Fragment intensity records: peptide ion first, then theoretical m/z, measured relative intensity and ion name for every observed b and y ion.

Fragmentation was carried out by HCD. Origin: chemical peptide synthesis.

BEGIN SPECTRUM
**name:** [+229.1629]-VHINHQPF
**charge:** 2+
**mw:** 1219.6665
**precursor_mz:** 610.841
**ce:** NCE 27
    166.086=3.0 = y(1)
    263.139=41.0 = y(2)
    329.239=2.0 = b(1)
    391.198=2.0 = y(3)
    415.745=18.0 = b(5)^2
    479.775=100.0 = b(6)^2
    528.301=3.0 = b(7)^2
    579.382=4.0 = b(3)
    693.424=6.0 = b(4)
    830.483=12.0 = b(5)
    958.542=22.0 = b(6)
END SPECTRUM

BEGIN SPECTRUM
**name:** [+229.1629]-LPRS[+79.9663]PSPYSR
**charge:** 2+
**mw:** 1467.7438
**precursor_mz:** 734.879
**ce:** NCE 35
    175.119=45.0 = y(1)
    262.151=8.0 = y(2)
    343.254=82.0 = b(1)
    522.267=44.0 = y(4)
    563.756=19.0 = y(9)^2
    596.408=15.0 = b(3)
    604.307=3.0 = b(8)^2
    609.299=3.0 = y(5)
    706.352=100.0 = y(6)
    1126.504=5.0 = y(9)
END SPECTRUM

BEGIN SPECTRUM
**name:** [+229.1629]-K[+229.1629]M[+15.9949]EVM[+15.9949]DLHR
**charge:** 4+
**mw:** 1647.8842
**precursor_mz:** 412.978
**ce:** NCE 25
    156.593=16.7 = y(2)^2
    175.119=23.3 = y(1)
    213.135=86.7 = y(3)^2
    270.648=6.7 = y(4)^2
    294.218=6.7 = b(1)^2
    312.178=66.7 = y(2)
    344.166=13.3 = y(5)^2
    367.735=23.3 = b(2)^2
    393.700=3.3 = y(6)^2
    425.262=26.7 = y(3)
    432.257=100.0 = b(3)^2
    481.791=73.3 = b(4)^2
    540.289=53.3 = y(4)
    555.309=6.7 = b(5)^2
    612.822=73.3 = b(6)^2
    669.364=3.3 = b(7)^2
    687.324=20.0 = y(5)
END SPECTRUM

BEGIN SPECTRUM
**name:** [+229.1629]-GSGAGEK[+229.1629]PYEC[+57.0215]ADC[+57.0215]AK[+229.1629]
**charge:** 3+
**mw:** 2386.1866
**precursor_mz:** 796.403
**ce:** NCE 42
    287.192=43.0 = b(1)
    374.224=31.0 = b(2)
    376.276=100.0 = y(1)
    431.245=36.0 = b(3)
    447.313=49.0 = y(2)
    502.282=38.0 = b(4)
    523.306=63.0 = b(7)^2
    559.304=35.0 = b(5)
    571.832=9.0 = b(8)^2
    607.344=100.0 = y(3)
    653.364=17.0 = b(9)^2
    688.346=80.0 = b(6)
    717.885=24.0 = b(10)^2
    722.370=32.0 = y(4)
    793.408=25.0 = y(5)
    797.900=12.0 = b(11)^2
    833.419=5.0 = b(12)^2
    850.431=5.0 = y(10)^2
    890.932=28.0 = b(13)^2
    943.463=4.0 = y(12)^2
    953.438=25.0 = y(6)
    970.948=4.0 = b(14)^2
    1007.492=2.0 = y(14)^2
    1045.604=13.0 = b(7)
    1082.481=13.0 = y(7)
    1245.544=9.0 = y(8)
    1342.597=29.0 = y(9)
    1434.763=2.0 = b(10)
END SPECTRUM

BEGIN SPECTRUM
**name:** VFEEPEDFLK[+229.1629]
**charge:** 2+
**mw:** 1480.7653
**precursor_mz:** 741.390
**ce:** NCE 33
    247.144=50.0 = b(2)
    376.187=28.0 = b(3)
    376.276=48.0 = y(1)
    489.279=65.0 = y(6)^2
    489.360=35.0 = y(2)
    505.229=10.0 = b(4)
    553.800=2.0 = y(7)^2
    602.282=3.0 = b(5)
    636.428=30.0 = y(3)
    751.455=25.0 = y(4)
    880.498=12.0 = y(5)
    977.551=100.0 = y(6)
    1106.593=8.0 = y(7)
    1235.636=8.0 = y(8)
END SPECTRUM

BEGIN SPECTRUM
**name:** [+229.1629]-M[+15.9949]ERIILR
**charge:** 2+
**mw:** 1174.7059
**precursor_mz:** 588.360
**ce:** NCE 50
    175.119=100.0 = y(1)
    288.203=12.0 = y(2)
    335.740=5.0 = y(5)^2
    400.261=6.0 = y(6)^2
    401.287=14.0 = y(3)
    514.371=20.0 = y(4)
    670.472=2.0 = y(5)
END SPECTRUM

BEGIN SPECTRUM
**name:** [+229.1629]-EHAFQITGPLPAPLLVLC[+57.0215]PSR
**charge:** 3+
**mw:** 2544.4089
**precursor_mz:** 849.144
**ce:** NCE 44
    175.119=20.0 = y(1)
    248.639=34.0 = b(2)^2
    262.151=1.0 = y(2)
    284.158=34.0 = b(3)^2
    357.692=16.0 = b(4)^2
    359.204=58.0 = y(3)
    421.722=40.0 = b(5)^2
    478.264=3.0 = b(6)^2
    496.272=87.0 = b(2)
    519.234=13.0 = y(4)
    557.298=4.0 = b(8)^2
    567.309=100.0 = b(3)
    632.318=17.0 = y(5)
    714.377=66.0 = b(4)
    731.387=30.0 = y(6)
    842.436=40.0 = b(5)
    844.471=22.0 = y(7)
    955.520=7.0 = b(6)
    957.555=9.0 = y(8)
    1054.608=21.0 = y(9)
    1113.589=4.0 = b(8)
    1125.645=5.0 = y(10)
    1222.698=29.0 = y(11)
    1489.856=3.0 = y(14)
    1491.816=2.0 = b(12)
    1590.904=2.0 = y(15)
END SPECTRUM

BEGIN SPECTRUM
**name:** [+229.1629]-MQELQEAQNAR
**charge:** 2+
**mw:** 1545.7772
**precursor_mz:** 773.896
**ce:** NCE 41
    175.119=63.0 = y(1)
    246.156=18.0 = y(2)
    360.199=12.0 = y(3)
    361.211=50.0 = b(1)
    488.258=9.0 = y(4)
    489.269=43.0 = b(2)
    559.295=51.0 = y(5)
    618.312=100.0 = b(3)
    688.337=14.0 = y(6)
    731.396=54.0 = b(4)
    816.396=13.0 = y(7)
    859.455=43.0 = b(5)
    929.480=29.0 = y(8)
    988.497=34.0 = b(6)
    1058.522=13.0 = y(9)
    1059.534=18.0 = b(7)
    1186.581=18.0 = y(10)
    1187.593=8.0 = b(8)
    1301.636=2.0 = b(9)
END SPECTRUM

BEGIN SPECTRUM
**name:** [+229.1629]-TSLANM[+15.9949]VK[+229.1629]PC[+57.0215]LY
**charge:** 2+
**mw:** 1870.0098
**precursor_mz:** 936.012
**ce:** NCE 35
    331.218=62.5 = b(1)
    418.250=75.0 = b(2)
    455.196=7.5 = y(3)
    531.334=82.5 = b(3)
    552.249=60.0 = y(4)
    602.371=72.5 = b(4)
    660.391=95.0 = b(8)^2
    708.918=2.5 = b(9)^2
    716.414=75.0 = b(5)
    788.933=30.0 = b(10)^2
    845.475=37.5 = b(11)^2
    863.449=25.0 = b(6)
    909.507=100.0 = y(5)
    962.518=20.0 = b(7)
    1008.575=27.5 = y(6)
    1155.610=5.0 = y(7)
    1269.653=7.5 = y(8)
    1319.776=15.0 = b(8)
    1340.690=10.0 = y(9)
    1453.774=2.5 = y(10)
    1540.807=5.0 = y(11)
END SPECTRUM

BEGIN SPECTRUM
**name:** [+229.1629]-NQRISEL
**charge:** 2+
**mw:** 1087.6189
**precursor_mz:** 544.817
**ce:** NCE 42
    132.102=64.1 = y(1)
    261.145=10.3 = y(2)
    344.213=100.0 = b(1)
    348.177=12.8 = y(3)
    414.748=35.9 = b(5)^2
    472.272=92.3 = b(2)
    479.269=82.1 = b(6)^2
    617.362=12.8 = y(5)
    628.373=7.7 = b(3)
    745.420=20.5 = y(6)
END SPECTRUM